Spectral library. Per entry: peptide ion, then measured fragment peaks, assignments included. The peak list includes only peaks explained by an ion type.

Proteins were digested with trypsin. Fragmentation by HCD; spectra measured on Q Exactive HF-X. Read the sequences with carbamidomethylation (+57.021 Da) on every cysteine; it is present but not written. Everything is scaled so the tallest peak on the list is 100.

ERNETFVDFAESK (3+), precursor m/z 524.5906
102.0567|12% a1
120.0826|100% Imm-F
129.1040|31% y1-H2O
130.0881|11% y1-NH3
147.1148|24% y1
216.1369|9% y2-H2O
234.1480|46% y2
306.6447|9% b5-H2O(2+)
345.1826|10% y3-H2O
363.1912|10% y3
434.2300|22% y4
529.2424|16% b4
581.3010|29% y5
612.2819|21% b5-H2O
630.2917|33% b5
696.3289|64% y6
749.3637|15% a6
777.3633|51% b6
795.3987|24% y7
Assignment confidence: secure

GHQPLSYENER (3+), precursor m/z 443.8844
102.0569|13% Imm-E
110.0733|23% Imm-H
136.0777|100% Imm-Y
175.1199|52% y1
195.0904|35% b2
304.1651|22% y2
310.6649|14% b6(2+)
323.1503|88% b3
418.2103|65% y3
420.2042|46% b4
529.2457|20% y4-H2O
533.2885|15% b5
547.2538|91% y4
602.3109|14% b6-H2O
710.3221|42% y5
797.3517|75% y6
Assignment confidence: secure

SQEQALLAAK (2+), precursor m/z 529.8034
101.0726|5% Imm-Q
129.1041|20% y1-H2O
130.0883|9% y1-NH3
147.1147|20% y1
185.1313|4% int. AL
188.1054|6% a2
198.0900|8% b2-H2O
199.0741|19% b2-NH3
200.1418|4% y2-H2O
216.1009|100% b2
218.1531|22% y2
240.1007|7% int. QE-H2O
258.1123|7% int. QE
271.1799|5% y3-H2O
289.1908|39% y3
298.2150|6% int. ALL
311.1383|10% int. EQA-H2O
313.1910|5% int. QAL
328.1187|8% b3-NH3
329.1505|8% int. EQA
345.1454|14% b3
369.2549|4% int. ALLA
402.2765|31% y4
442.2343|7% int. EQAL
477.2813|15% y9-H2O(2+)
515.3621|24% y5
521.2897|4% precursor-NH3(2+)
544.2443|5% b5
586.4000|43% y6
697.4305|17% y7-NH3
714.4590|33% y7
825.4952|11% y8-H2O
826.4783|4% y8-NH3
843.5037|97% y8
954.5356|12% y9-NH3
Assignment confidence: secure